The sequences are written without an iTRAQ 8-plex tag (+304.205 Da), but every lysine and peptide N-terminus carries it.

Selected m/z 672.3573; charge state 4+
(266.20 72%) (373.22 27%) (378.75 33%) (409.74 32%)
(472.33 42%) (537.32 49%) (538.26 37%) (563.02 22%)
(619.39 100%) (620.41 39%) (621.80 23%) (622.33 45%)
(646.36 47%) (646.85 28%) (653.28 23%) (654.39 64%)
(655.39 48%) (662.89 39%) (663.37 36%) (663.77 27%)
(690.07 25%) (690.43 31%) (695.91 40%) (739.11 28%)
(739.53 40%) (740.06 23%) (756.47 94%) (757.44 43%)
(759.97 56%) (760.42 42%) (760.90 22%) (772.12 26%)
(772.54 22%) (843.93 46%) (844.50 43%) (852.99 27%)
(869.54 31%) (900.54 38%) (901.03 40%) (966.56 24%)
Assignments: 373.22: y3 +PTR, 472.33: y4 +V, 619.39: y5 +F, 756.47: y6 +H, 869.54: y7 +L, 409.74: b4^2, 646.36: b8^2, 695.91: b9^2 +V, 759.97: b10^2 +Q, 852.99: b12^2 +VS, 690.43: b15^3 +LLH, 739.11: b16^3 +F, 772.12: b17^3 +V, 620.41: y5 isotope, 757.44: y6 isotope
Ranked matches:
* LREDEGTWVQVSLLHFVPTR (99%)
Calculated monoisotopic mass: 2685.4545 Da
Error: -20.2 ppm
Backbone bonds with an ion: 10 of 19
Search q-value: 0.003
From protein: Myelin-associated glycoprotein (Mag, P20917)
Position in protein: 189-208
Stretches of unproven order: L1-D4, E5-W8, V11-S12, P18-R20

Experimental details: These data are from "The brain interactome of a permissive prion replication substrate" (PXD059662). Organism(s): Mus musculus. The study asks whether bank vole prion protein (BVPrP), a near-universal prion acceptor, has a different protein interaction network than mouse PrP in brain. Brains of knock-in mice expressing BVPrP, wild-type mice and PrP knockout controls were crosslinked in vivo by formaldehyde perfusion, PrP complexes were immunoprecipitated, and interactomes were compared by iTRAQ-labelled mass spectrometry. Sample conditions: material: brain; treatment: in vivo formaldehyde crosslinking (transcardiac perfusion); extract: anti-PrP immunoprecipitation eluate (HuM-D18 Fab), tryptic peptides. Enzyme used for proteolysis: trypsin. Instrument: Orbitrap Fusion (fragmentation by CID). Low-resolution MS/MS; allow 0.5 m/z on fragment masses.